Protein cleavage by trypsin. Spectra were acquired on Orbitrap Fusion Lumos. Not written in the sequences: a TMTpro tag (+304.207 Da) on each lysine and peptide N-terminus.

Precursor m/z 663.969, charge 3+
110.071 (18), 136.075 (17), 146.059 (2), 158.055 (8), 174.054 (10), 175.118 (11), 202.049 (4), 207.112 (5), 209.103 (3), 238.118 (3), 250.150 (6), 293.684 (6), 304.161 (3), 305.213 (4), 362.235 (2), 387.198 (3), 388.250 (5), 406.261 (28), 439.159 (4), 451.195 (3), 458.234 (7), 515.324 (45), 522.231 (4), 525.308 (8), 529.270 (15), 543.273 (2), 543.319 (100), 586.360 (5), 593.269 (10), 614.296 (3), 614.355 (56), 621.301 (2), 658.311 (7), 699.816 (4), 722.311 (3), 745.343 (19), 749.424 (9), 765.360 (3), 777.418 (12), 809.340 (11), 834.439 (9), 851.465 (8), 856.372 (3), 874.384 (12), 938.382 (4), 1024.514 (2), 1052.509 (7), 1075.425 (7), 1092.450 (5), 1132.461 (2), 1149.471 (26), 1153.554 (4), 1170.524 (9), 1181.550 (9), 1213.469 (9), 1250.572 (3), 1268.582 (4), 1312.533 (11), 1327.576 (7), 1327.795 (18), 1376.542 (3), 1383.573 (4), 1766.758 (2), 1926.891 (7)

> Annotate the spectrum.
Imm-H 110.07
Imm-Y 136.08
y1 175.12
int. HA 209.10
y2 304.16
whole tag 305.21
y3-CH4SO 387.20
b1 406.26
int. YGW[Dioxidation] 439.16
y3 451.20
y4-CH4SO 458.23
a2 515.32
y4 522.23
b2-H2O 525.31
y5-CH4SO 529.27
b2 543.32
a3 586.36
y5 593.27
b3 614.36
y6-CH4SO 658.31
y6 722.31
y7-CH4SO 745.34
a4 749.42
b4 777.42
y7 809.34
b5 834.44
y8-CH4SO 874.38
y8 938.38
a6 1024.51
b6 1052.51
y9-CH4SO 1092.45
y10-CH4SO 1149.47
a7 1153.55
b7 1181.55
y10 1213.47
b8-H2O 1250.57
b8 1268.58
y11-CH4SO 1312.53
y11 1376.54
y12-CH4SO 1383.57

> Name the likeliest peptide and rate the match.
THAYGW[Dioxidation]ESEAAM[Oxidation]ER
Match confidence: 90%

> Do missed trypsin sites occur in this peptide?
No missed cleavages.